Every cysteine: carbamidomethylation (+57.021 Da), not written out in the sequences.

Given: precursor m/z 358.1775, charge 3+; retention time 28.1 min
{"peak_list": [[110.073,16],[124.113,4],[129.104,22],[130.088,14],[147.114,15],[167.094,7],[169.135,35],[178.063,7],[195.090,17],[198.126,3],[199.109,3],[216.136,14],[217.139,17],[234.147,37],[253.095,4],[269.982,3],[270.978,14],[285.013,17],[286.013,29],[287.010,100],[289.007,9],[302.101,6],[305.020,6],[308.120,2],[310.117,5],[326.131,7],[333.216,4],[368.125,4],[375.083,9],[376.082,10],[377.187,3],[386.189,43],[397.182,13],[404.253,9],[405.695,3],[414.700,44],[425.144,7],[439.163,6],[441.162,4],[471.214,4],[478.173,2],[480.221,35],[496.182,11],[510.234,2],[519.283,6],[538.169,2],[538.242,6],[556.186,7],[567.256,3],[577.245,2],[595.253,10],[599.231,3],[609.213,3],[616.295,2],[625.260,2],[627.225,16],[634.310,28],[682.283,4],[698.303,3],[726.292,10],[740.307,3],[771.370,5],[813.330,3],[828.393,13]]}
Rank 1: LMGHDDAVSK
Confidence: very high
PTMs: none
Molecular formula: C44H73N13O16S
Error: +8.2 ppm
Matched intensity: 53%
Bonds covered: 9 of 9
Protein: Protein FAN (NSMAF, Q92636)
Species: Homo sapiens
Measured neutral mass: 1071.511 Da
Order taken from the database: none
Peak annotations: 110.073 imm. H, 129.104 y1-H2O, 130.088 y1-NH3, 147.114 y1, 167.094 internal GH-CO, 195.090 internal GH, 216.136 y2-H2O, 217.139 a2, 234.147 y2, 253.095 internal HD, 302.101 internal DDA, 310.117 internal GHD, 326.131 b6-H2O^2+, 333.216 y3, 368.125 internal HDD, 377.187 y7-H2O^2+, 386.189 y7^2+, 404.253 y4, 405.695 y8-H2O^2+, 414.700 y8^2+, 425.144 internal GHDD, 439.163 internal HDDA, 441.162 internal MGHD, 471.214 y9-H2O^2+, 480.221 y9^2+, 519.283 y5, 616.295 y6-H2O, 634.310 y6, 740.307 b7, 771.370 y7, 828.393 y8

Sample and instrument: Source organism: Homo sapiens. Dissociation method: HCD.